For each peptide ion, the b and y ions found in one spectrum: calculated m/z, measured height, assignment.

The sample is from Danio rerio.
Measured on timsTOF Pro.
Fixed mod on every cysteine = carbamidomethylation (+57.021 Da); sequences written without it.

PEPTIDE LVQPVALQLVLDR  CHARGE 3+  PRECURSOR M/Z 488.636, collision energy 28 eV
290.15 27.37 = y2+
341.22 20.12 = b3+
403.23 52.49 = y3+
438.27 5.03 = b4+
464.28 5.03 = y8++
502.30 100.00 = y4+
537.34 11.73 = b5+
562.35 24.02 = y10++
608.38 18.43 = b6+
615.38 49.73 = y5+
721.46 21.79 = b7+
743.44 22.90 = y6+
849.52 13.96 = b8+
856.53 20.12 = y7+
927.56 17.32 = y8+
962.60 10.61 = b9+
1026.63 5.03 = y9+

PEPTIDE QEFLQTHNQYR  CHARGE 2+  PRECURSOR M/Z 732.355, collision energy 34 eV
258.11 43.07 = b2+
338.18 69.34 = y2+
405.18 100.00 = b3+
466.24 16.06 = y3+
518.26 46.00 = b4+
580.28 67.87 = y4+
646.32 33.57 = b5+
717.34 48.17 = y5+
747.37 35.03 = b6+
818.39 86.13 = y6+
884.43 34.30 = b7+
946.45 83.94 = y7+
998.47 17.52 = b8+
1059.53 8.76 = y8+
1206.60 28.47 = y9+

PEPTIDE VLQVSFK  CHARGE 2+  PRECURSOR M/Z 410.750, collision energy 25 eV
294.18 9.07 = y2+
341.22 7.40 = b3+
381.21 27.20 = y3+
480.28 70.90 = y4+
608.34 100.00 = y5+
721.42 42.72 = y6+

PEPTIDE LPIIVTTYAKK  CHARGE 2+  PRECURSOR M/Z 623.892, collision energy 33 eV
211.14 29.10 = b2+
275.21 14.55 = y2+
324.23 100.00 = b3+
346.24 13.33 = y3+
437.31 15.76 = b4+
509.31 24.85 = y4+
536.38 42.43 = b5+
610.36 32.74 = y5+
637.43 5.45 = b6+
711.40 73.93 = y6+
738.48 5.45 = b7+
810.47 65.48 = y7+
923.56 46.07 = y8+
972.58 12.73 = b9+
1036.64 38.79 = y9+
1133.69 6.06 = y10+

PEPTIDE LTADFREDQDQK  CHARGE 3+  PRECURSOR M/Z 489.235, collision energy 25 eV
215.14 5.04 = b2+
275.17 33.20 = y2+
390.20 4.20 = y3+
401.20 17.22 = b4+
459.72 21.01 = y7++
474.72 21.85 = b8++
518.26 23.11 = y4+
533.25 100.00 = y8++
590.77 47.49 = y9++
626.28 57.96 = y10++
633.28 15.12 = y5+
660.30 18.48 = b11++
676.81 78.56 = y11++
762.33 21.85 = y6+
1076.50 3.78 = b9+

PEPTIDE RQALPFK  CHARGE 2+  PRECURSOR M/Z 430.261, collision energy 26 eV
285.17 10.92 = b2+
294.18 12.48 = y2+
356.20 44.53 = b3+
391.23 10.74 = y3+
469.29 100.00 = b4+
504.32 3.81 = y4+
566.34 8.32 = b5+
703.41 7.80 = y6+
713.41 9.19 = b6+

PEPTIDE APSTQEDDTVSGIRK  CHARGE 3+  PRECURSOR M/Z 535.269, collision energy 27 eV
256.13 11.66 = b3+
280.68 7.94 = y5++
303.21 16.13 = y2+
330.21 11.16 = y6++
357.18 9.68 = b4+
380.74 13.40 = y7++
416.30 16.38 = y3+
438.25 13.15 = y8++
473.32 46.14 = y4+
485.24 2.48 = b5+
560.29 18.36 = y10++
560.35 100.00 = y5+
614.28 19.60 = b6+
624.31 13.40 = y11++
659.42 36.96 = y6+
674.84 24.56 = y12++
718.35 31.52 = y13++
729.30 12.66 = b7+
729.35 7.94 = b14++
760.47 22.83 = y7+
766.88 11.66 = y14++
844.33 7.69 = b8+
875.49 19.36 = y8+
945.38 13.15 = b9+
990.52 6.95 = y9+
1044.45 5.46 = b10+
1119.56 9.92 = y10+
1348.67 2.73 = y12+

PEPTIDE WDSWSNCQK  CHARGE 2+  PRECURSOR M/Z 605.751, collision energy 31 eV
275.17 13.82 = y2+
302.11 43.19 = b2+
389.15 34.13 = b3+
435.20 45.36 = y3+
549.24 55.27 = y4+
575.22 2.38 = b4+
636.28 100.00 = y5+
662.26 11.44 = b5+
776.30 2.59 = b6+
822.36 10.58 = y6+
909.39 34.35 = y7+
936.33 6.26 = b7+
1024.42 13.82 = y8+
1064.39 12.52 = b8+

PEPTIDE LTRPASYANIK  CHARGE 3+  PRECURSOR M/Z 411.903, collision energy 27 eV
260.20 47.00 = y2+
304.67 9.00 = y5++
371.24 52.98 = b3+
374.24 87.01 = y3+
432.23 46.00 = y8++
445.28 52.98 = y4+
468.29 60.01 = b4+
487.76 49.00 = b9++
510.29 50.00 = y9++
539.33 46.00 = b5+
560.81 100.00 = y10++
608.34 9.00 = y5+
626.36 56.01 = b6+
695.37 49.00 = y6+
766.41 41.99 = y7+
789.43 41.99 = b7+
860.46 20.00 = b8+
863.46 20.00 = y8+
974.51 35.01 = b9+

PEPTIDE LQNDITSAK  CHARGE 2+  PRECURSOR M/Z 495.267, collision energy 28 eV
242.15 25.12 = b2+
305.18 46.44 = y3+
406.23 78.22 = y4+
471.22 9.00 = b4+
519.31 40.75 = y5+
584.30 18.48 = b5+
634.34 48.34 = y6+
748.38 100.00 = y7+
876.44 18.96 = y8+

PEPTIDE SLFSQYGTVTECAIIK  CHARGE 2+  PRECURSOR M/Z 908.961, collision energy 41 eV
260.20 41.02 = y2+
348.19 31.62 = b3+
373.28 43.58 = y3+
435.22 100.00 = b4+
444.32 37.60 = y4+
563.28 17.09 = b5+
604.35 16.24 = y5+
726.35 7.69 = b6+
733.39 33.33 = y6+
783.37 18.80 = b7+
834.44 20.51 = y7+
884.41 20.51 = b8+
933.51 24.78 = y8+
1034.56 18.80 = y9+
1091.58 18.80 = y10+
1254.64 17.94 = y11+

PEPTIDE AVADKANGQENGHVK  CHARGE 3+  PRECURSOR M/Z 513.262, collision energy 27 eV
246.18 9.61 = y2+
342.18 14.11 = y6++
357.18 12.01 = b4+
383.24 10.21 = y3+
406.21 9.91 = y7++
440.26 18.92 = y4+
485.27 8.41 = b5+
491.74 15.01 = y9++
527.26 14.71 = y10++
554.30 12.31 = y5+
556.31 14.71 = b6+
578.27 17.42 = b12++
591.30 36.33 = y11++
646.80 7.81 = b13++
648.82 45.34 = y12++
670.35 2.70 = b7+
683.35 35.74 = y6+
684.34 100.00 = y13++
727.37 16.82 = b8+
733.87 22.83 = y14++
811.41 3.90 = y7+
868.43 12.01 = y8+
982.47 19.21 = y9+
984.47 3.90 = b10+
1053.51 12.92 = y10+
1155.54 3.00 = b12+
1181.60 6.01 = y11+

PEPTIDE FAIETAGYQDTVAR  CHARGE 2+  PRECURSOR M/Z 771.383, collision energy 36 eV
219.11 30.44 = b2+
246.16 22.46 = y2+
332.20 100.00 = b3+
345.22 42.04 = y3+
446.27 31.88 = y4+
461.24 29.71 = b4+
561.30 28.27 = y5+
562.29 13.77 = b5+
633.32 21.74 = b6+
689.36 59.42 = y6+
690.35 18.12 = b7+
852.42 22.46 = y7+
853.41 21.02 = b8+
909.44 55.08 = y8+
980.48 58.69 = y9+
981.47 23.91 = b9+
1081.53 23.91 = y10+
1197.54 7.97 = b11+
1210.57 13.77 = y11+
1323.65 6.52 = y12+
1394.69 7.24 = y13+